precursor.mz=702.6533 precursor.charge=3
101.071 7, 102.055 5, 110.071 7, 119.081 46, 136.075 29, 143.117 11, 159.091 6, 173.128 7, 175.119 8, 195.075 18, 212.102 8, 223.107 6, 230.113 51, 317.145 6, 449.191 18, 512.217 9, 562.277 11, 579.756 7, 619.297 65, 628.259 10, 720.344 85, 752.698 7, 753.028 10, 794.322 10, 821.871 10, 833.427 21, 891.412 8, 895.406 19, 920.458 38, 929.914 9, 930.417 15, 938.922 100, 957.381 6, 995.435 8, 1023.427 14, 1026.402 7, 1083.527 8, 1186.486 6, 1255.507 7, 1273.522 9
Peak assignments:
y1 175.119
y3 449.191
y4 562.277
y5 619.297
y6 720.344
y7 833.427
y8 920.458
y9 1083.527
y13^2 821.871
y14^2 895.406
y15^2 938.922
b2 230.113
b3 317.145
b8 1023.427
b8^2 512.217
b9 1186.486
b10 1273.522
y15-H2O^2 929.914
y15-NH3^2 930.417
b2-H2O 212.102
b10-H2O 1255.507
b10-H2O^2 628.259
a8 995.435
imm. Q 101.071
imm. E 102.055
imm. Y 136.075
Proposed sequence: TQSFC(cam)RNEYSLTGLC(cam)NR (prob. 99%)
Mods: carbamidomethylation on C5 and carbamidomethylation on C15
Calculated mass: 2104.9419 Da
Precursor mass error: -1.8 ppm
Backbone bonds with an ion: 11 of 16
Order taken from the database: T1-Q2, C5-E8, C15-N16

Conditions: organism=Homo sapiens. Sample conditions: extract: whole proteome; method: triplex SILAC (light/medium/heavy), basic reversed-phase fractionation, Q Exactive; silac mix: light lenalidomide 1 uM, medium lenalidomide 10 uM, heavy DMSO; fraction: 07. Protease: trypsin. Fragmentation by HCD.